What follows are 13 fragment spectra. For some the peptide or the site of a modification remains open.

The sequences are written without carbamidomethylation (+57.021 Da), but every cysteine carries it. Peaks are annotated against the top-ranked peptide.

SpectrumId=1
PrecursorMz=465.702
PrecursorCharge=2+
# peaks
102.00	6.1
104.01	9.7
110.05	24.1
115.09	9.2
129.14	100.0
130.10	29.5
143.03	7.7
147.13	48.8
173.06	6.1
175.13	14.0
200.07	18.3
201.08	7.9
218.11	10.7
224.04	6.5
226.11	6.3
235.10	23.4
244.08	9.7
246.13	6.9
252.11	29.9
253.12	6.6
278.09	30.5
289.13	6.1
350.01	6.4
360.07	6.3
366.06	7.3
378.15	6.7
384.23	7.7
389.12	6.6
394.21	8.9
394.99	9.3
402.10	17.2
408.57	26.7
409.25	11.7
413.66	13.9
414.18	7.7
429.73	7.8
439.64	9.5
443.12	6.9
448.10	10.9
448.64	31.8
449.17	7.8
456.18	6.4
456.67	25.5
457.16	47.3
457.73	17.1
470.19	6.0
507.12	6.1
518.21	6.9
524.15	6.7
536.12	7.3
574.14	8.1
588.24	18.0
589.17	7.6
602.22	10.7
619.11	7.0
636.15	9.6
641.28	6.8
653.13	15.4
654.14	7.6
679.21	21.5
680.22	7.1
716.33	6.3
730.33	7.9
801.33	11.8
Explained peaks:
* 147.13 = y1
* 278.09 = y2
* 536.12 = y4
* 679.21 = y5
* 408.57 = y6 2+
* 252.11 = b2
* 394.99 = b3
* 524.15 = b4
* 653.13 = b5
* 129.14 = y1-H2O
* 389.12 = y3-H2O
* 518.21 = y4-H2O
* 235.10 = b2-NH3
* 378.15 = b3-NH3
* 507.12 = b4-NH3
* 636.15 = b5-NH3
* 224.04 = a2
* 456.67 = precursor-H2O 2+
* 104.01 = Imm-M
* 110.05 = Imm-H
* 654.14 = b5 iso1
* 680.22 = y5 iso1
Sequence: NHE[Methyl]EEMK
ID confidence: 0.90
Mods: methylation on E3 | Molecular formula: C37H59N11O15S | Order not fixed by the main ion series: none

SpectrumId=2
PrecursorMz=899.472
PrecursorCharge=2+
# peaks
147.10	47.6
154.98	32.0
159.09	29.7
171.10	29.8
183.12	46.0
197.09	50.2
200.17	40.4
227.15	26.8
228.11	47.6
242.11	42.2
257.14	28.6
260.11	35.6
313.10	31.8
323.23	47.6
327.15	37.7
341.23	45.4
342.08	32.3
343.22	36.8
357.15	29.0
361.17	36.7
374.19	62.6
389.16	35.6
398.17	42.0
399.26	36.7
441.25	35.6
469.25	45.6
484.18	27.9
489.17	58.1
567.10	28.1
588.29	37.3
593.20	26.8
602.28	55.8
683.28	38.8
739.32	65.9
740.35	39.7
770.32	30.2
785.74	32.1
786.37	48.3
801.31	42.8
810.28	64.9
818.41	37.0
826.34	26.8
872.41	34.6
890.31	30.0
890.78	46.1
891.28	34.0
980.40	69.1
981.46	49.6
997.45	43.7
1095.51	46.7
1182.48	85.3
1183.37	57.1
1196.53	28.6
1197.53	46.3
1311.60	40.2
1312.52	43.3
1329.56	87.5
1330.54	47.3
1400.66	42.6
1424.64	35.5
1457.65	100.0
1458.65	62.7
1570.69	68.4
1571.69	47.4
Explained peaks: none
Sequence: unknown

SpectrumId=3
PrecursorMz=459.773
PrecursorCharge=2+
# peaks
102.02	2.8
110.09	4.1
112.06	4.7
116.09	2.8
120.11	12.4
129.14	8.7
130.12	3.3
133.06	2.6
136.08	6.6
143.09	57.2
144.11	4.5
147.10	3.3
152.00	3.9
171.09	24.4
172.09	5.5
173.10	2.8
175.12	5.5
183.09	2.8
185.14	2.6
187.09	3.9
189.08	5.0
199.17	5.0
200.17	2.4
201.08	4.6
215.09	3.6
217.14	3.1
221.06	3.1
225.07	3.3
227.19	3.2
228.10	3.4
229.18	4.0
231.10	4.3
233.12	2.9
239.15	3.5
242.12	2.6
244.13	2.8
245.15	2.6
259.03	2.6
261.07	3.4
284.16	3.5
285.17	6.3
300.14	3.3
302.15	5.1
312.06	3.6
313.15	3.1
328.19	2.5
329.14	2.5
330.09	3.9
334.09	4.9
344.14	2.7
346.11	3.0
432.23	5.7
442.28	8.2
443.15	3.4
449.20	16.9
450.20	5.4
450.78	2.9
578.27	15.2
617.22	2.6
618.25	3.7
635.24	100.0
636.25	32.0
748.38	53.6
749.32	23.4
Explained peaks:
* 189.08 = y1
* 302.15 = y2
* 449.20 = y3
* 578.27 = y4
* 635.24 = y5
* 748.38 = y6
* 171.09 = b2
* 285.17 = y2-NH3
* 432.23 = y3-NH3
* 618.25 = y5-NH3
* 143.09 = a2
* 442.28 = a5
* 120.11 = Imm-F
* 450.20 = y3 iso1
* 636.25 = y5 iso1
* 749.32 = y6 iso1
Sequence: GLLGEFLR[Methyl]
ID confidence: 0.90
Mods: methylation on R8 | Molecular formula: C43H71N11O11 | Order not fixed by the main ion series: G1-L2

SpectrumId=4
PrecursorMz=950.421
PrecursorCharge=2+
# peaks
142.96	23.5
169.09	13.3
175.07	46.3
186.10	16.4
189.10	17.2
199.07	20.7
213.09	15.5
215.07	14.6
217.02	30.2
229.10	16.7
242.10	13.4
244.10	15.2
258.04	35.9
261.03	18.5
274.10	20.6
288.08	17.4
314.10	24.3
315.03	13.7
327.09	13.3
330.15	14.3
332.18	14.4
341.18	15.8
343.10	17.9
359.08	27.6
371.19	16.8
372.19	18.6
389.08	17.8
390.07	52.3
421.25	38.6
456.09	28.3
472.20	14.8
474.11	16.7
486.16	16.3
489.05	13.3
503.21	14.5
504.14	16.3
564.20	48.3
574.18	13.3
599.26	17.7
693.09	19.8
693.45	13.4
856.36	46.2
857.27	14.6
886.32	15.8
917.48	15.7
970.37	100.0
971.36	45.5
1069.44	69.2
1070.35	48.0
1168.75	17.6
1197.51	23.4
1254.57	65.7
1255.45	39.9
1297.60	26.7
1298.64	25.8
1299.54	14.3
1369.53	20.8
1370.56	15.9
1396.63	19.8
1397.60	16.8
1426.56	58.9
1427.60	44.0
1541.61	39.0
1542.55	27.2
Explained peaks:
* 175.07 = y1
* 274.10 = y2
* 421.25 = y3
* 564.20 = y4
* 856.36 = y6
* 970.37 = y7
* 1069.44 = y8
* 1197.51 = y9
* 599.26 = y9 2+
* 1254.57 = y10
* 1369.53 = y11
* 1426.56 = y12
* 1541.61 = y13
* 142.96 = b2
* 258.04 = b3
* 359.08 = b4
* 474.11 = b5
* 341.18 = b4-H2O
* 456.09 = b5-H2O
* 503.21 = a6
* 857.27 = y6 iso1
* 971.36 = y7 iso1
* 1070.35 = y8 iso1
* 1255.45 = y10 iso1
* 1370.56 = y11 iso1
* 1427.60 = y12 iso1
* 1542.55 = y13 iso1
Sequence: AADTDGDGQVNYEE[Methyl]FVR
ID confidence: 0.85
Competing matches: AADTDGDGQVNYE[Methyl]EFVR - 0.05
The site of the modification is ambiguous.
Mods: methylation on E14 | Molecular formula: C80H118N22O32 | Order not fixed by the main ion series: Y12-E13

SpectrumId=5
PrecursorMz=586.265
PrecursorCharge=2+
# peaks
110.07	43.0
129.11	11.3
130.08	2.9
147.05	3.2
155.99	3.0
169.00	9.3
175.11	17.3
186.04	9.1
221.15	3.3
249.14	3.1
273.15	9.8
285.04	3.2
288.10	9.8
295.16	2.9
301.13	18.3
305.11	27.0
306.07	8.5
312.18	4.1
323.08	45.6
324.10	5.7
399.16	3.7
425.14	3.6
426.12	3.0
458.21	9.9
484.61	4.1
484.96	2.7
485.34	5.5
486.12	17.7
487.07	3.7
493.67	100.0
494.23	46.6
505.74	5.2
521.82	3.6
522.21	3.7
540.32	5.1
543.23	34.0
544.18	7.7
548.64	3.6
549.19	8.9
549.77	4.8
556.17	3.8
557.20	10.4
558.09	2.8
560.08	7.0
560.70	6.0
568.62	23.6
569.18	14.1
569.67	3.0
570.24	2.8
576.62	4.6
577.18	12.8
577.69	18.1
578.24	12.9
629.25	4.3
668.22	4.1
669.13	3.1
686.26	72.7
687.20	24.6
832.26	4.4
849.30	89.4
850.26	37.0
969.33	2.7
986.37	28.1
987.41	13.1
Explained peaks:
* 175.11 = y1
* 312.18 = y2
* 399.16 = y3
* 543.23 = y5
* 686.26 = y6
* 849.30 = y7
* 425.14 = y7 2+
* 986.37 = y8
* 493.67 = y8 2+
* 186.04 = b2
* 323.08 = b3
* 629.25 = b5
* 169.00 = b2-NH3
* 305.11 = b3-H2O
* 458.21 = a4
* 486.12 = b4 or y4
* 577.18 = precursor-H2O 2+
* 110.07 = Imm-H
* 544.18 = y5 iso1
* 687.20 = y6 iso1
* 850.26 = y7 iso1
* 987.41 = y8 iso1
Sequence: GQHYE[Methyl]GSSHR
ID confidence: 0.90
Mods: methylation on E5 | Molecular formula: C48H70N18O17 | Order not fixed by the main ion series: G1-Q2, G6-S7

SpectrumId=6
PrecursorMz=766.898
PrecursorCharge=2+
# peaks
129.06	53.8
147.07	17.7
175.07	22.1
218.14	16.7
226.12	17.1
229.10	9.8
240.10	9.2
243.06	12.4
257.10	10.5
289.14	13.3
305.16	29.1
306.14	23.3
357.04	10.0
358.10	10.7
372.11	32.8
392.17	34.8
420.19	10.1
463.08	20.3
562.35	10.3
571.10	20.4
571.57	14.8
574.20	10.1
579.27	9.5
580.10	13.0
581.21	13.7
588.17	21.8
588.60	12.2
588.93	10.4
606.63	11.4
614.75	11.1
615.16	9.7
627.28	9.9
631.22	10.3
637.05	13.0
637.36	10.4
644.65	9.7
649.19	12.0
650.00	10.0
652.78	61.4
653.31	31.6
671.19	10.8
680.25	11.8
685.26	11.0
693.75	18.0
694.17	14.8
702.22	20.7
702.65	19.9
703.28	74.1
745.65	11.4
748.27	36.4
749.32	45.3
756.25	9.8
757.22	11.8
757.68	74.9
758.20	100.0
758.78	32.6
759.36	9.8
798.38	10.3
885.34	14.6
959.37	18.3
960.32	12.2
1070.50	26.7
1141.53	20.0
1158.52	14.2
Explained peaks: none
Sequence: unidentified

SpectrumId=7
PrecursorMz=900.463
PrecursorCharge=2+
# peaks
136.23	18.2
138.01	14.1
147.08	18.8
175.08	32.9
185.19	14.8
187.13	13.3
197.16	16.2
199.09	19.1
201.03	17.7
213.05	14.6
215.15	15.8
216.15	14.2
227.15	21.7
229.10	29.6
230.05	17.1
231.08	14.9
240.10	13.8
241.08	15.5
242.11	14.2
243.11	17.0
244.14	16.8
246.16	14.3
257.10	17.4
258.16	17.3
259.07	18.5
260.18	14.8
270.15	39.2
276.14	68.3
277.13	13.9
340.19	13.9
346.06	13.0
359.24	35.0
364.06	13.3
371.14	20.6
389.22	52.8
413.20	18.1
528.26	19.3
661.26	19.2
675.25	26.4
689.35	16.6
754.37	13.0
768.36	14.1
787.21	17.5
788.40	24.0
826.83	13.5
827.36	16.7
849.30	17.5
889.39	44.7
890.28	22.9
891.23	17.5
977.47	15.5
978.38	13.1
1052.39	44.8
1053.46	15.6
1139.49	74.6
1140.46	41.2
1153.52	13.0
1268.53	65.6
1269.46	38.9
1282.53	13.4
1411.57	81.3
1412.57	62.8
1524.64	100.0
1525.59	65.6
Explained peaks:
* 175.08 = y1
* 246.16 = y2
* 359.24 = y3
* 675.25 = y6
* 788.40 = y7
* 889.39 = y8
* 1052.39 = y9
* 1139.49 = y10
* 1268.53 = y11
* 1411.57 = y12
* 1524.64 = y13
* 827.36 = y14 2+
* 276.14 = b2
* 389.22 = b3
* 661.26 = b5
* 229.10 = y2-NH3
* 259.07 = b2-NH3
* 371.14 = b3-H2O
* 890.28 = y8 iso1
* 1053.46 = y9 iso1
* 1140.46 = y10 iso1
* 1269.46 = y11 iso1
* 1412.57 = y12 iso1
* 1525.59 = y13 iso1
Sequence: FKLE[Methyl]ESYTLNSDLAR
ID confidence: 0.60
Competing matches: FKLEE[Methyl]SYTLNSDLAR - 0.30
The site of the modification is ambiguous.

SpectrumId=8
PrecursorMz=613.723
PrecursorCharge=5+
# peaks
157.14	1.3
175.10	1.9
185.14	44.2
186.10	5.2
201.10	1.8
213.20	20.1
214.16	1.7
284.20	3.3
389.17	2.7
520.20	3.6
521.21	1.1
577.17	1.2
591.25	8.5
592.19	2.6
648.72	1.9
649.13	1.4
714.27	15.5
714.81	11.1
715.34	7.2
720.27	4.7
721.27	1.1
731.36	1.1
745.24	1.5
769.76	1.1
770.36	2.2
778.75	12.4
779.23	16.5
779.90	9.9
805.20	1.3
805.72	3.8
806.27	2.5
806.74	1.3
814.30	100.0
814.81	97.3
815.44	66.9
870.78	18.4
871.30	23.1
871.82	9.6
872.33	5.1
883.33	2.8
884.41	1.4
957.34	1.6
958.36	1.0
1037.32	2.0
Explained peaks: none
Sequence: no peptide assigned

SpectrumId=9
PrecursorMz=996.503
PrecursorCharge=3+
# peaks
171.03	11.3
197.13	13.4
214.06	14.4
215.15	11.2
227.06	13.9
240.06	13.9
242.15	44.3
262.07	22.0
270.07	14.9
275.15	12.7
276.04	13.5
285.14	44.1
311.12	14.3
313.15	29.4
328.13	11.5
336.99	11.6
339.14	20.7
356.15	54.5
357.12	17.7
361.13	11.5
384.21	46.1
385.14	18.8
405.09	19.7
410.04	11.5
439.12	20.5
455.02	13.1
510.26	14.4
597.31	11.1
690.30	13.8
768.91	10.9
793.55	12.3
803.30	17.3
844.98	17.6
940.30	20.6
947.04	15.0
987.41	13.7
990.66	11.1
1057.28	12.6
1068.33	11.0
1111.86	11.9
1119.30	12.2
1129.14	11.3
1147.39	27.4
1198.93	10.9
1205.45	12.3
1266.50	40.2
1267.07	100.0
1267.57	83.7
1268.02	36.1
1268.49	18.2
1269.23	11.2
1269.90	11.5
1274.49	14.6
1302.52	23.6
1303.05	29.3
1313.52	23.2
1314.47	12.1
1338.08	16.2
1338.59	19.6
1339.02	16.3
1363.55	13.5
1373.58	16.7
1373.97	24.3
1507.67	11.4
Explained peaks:
* 276.04 = y2
* 1266.50 = y25 2+
* 313.15 = b3
* 384.21 = b4
* 990.66 = b21 2+
* 793.55 = b9-H2O
* 171.03 = a2
* 285.14 = a3
* 356.15 = a4
Sequence: VVNAAIATASSASGEPEEPVVPSTTRGMTR isolated at M+2
ID confidence: 0.25

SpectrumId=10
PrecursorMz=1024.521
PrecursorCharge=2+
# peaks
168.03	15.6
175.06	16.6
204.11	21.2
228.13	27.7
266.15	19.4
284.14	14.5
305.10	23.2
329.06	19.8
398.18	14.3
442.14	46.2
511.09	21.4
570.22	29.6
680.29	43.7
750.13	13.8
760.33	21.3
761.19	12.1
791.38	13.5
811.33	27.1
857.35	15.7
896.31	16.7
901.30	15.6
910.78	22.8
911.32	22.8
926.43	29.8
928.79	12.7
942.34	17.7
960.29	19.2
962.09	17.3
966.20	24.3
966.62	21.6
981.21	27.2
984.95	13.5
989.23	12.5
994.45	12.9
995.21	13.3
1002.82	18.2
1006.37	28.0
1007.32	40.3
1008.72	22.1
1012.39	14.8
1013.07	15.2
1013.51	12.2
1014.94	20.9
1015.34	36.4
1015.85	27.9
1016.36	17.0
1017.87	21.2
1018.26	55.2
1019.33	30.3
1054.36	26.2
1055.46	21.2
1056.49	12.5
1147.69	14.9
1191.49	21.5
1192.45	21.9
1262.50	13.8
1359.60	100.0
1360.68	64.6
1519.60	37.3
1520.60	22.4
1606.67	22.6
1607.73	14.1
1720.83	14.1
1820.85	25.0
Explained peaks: none
Sequence: not identified

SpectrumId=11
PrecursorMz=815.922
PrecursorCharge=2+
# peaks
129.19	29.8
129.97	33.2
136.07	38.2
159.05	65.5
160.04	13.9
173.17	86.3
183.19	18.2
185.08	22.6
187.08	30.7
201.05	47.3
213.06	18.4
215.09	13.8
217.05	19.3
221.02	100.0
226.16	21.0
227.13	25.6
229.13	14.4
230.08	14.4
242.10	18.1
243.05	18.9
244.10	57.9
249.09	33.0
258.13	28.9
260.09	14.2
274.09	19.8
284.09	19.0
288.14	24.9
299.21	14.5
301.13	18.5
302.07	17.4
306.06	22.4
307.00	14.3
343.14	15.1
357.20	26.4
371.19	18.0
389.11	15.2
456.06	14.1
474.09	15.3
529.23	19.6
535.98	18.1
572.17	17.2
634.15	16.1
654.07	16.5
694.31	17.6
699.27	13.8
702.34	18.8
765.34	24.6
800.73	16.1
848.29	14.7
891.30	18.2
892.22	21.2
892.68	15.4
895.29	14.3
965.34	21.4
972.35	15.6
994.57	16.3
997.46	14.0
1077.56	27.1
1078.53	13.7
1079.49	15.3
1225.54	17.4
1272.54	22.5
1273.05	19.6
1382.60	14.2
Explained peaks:
* 244.10 = y2
* 357.20 = y3
* 891.30 = y7
* 1077.56 = y9
* 1382.60 = y12
* 765.34 = y13 2+
* 249.09 = b2
* 306.06 = b3
* 226.16 = y2-H2O
* 227.13 = y2-NH3
* 288.14 = b3-H2O
* 389.11 = b4-H2O
* 221.02 = a2
* 136.07 = Imm-Y
* 1078.53 = y9 iso1
Sequence: TFGTFSVE[Methyl]EYVLPK
ID confidence: 0.45
Competing matches: TFGTFSVEE[Methyl]YVLPK - 0.45
The site of the modification is ambiguous.

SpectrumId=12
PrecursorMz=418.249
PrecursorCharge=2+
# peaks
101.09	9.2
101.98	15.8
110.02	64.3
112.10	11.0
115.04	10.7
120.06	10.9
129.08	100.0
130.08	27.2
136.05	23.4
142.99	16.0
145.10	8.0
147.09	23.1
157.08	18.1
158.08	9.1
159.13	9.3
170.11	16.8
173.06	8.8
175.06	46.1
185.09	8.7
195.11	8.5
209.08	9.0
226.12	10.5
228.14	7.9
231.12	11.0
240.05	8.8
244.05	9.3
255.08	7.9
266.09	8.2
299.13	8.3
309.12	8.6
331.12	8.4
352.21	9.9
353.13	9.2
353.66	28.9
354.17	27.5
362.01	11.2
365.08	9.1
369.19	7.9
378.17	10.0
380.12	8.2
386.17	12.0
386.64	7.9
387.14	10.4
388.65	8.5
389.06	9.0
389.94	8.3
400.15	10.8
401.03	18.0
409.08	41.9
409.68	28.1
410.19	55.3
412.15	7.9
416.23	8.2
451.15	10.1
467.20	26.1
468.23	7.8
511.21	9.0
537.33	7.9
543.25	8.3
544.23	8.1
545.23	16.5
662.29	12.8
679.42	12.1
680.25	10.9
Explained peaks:
* 175.06 = y1
* 369.19 = y3
* 537.33 = y5
* 679.42 = y7
* 228.14 = b2
* 299.13 = b3
* 467.20 = b5
* 157.08 = y1-H2O
* 255.08 = y2-NH3
* 378.17 = b4-H2O
* 129.08 = a1
* 409.08 = precursor-H2O 2+
* 410.19 = precursor-NH3 2+
* 468.23 = b5 iso1
Sequence: RAAPAPPR
ID confidence: 0.95
Mods: none | Molecular formula: C36H62N14O9 | Order not fixed by the main ion series: P4-A5

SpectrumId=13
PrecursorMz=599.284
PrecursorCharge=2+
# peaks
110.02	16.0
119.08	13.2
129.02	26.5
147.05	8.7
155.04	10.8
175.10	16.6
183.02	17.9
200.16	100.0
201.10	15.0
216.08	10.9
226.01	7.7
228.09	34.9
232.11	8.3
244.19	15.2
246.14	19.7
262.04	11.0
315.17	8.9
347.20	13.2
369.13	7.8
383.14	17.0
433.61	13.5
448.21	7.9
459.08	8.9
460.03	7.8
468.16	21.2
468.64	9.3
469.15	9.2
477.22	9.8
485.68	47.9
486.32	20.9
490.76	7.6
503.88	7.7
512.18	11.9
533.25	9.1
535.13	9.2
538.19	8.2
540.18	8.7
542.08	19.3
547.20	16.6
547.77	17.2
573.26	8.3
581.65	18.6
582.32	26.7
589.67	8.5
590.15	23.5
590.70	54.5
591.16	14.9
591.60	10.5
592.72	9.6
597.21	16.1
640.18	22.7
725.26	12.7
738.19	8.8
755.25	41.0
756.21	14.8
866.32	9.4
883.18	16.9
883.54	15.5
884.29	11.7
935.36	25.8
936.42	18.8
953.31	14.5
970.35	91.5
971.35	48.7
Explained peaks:
* 175.10 = y1
* 232.11 = y2
* 369.13 = y3
* 512.18 = y4
* 640.18 = y5
* 755.25 = y6
* 883.18 = y7
* 970.35 = y8
* 485.68 = y8 2+
* 228.09 = b2
* 315.17 = b3
* 866.32 = y7-NH3
* 953.31 = y8-NH3
* 540.18 = b5-H2O
* 200.16 = a2
* 590.15 = precursor-H2O 2+
* 110.02 = Imm-H
* 756.21 = y6 iso1
* 971.35 = y8 iso1
Sequence: NLSQDQE[Methyl]HGR
ID confidence: 0.80

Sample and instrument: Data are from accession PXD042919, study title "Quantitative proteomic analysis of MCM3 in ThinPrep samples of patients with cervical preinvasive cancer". Species sampled: Homo sapiens. Peptides were produced with trypsin as the protease. The fragment scans are low resolution (about ±0.5 m/z).